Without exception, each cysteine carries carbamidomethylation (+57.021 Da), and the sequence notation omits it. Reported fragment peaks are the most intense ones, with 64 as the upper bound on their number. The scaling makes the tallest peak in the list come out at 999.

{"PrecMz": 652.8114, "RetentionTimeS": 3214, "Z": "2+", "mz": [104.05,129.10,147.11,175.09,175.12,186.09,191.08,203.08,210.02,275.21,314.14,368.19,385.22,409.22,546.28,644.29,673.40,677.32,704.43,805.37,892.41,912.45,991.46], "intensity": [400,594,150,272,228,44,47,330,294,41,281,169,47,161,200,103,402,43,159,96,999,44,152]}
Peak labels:
mz,ion
175.12,y1
409.22,y3
546.28,y4
677.32,y5
805.37,y6
892.41,y7
991.46,y8
314.14,b4
644.29,precursor-NH3++
186.09,internal AN
104.05,imm. M
Best hit: AGANVSQMHYAR
Confidence: 99%
Molecular formula: C54H85N19O17S
Calculated monoisotopic mass: 1303.6092 Da
Precursor error: -0.7 ppm
Intensity explained: 52%
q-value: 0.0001
Protein's organism: Pseudomonas putida
Measured neutral mass: 1303.608 Da
Residues the ladder does not order: A1-N4, Y10-A11

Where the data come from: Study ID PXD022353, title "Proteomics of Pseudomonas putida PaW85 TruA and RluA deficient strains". Sample from Pseudomonas putida KT2440. Recorded for this sample: strain: PaW85 (KT2440 isogenic); material: whole cells; genotype: rluA deletion; medium: M9 glucose + casamino acids; time: mid-log phase. Protease used: trypsin. Spectrometer: LTQ Orbitrap XL.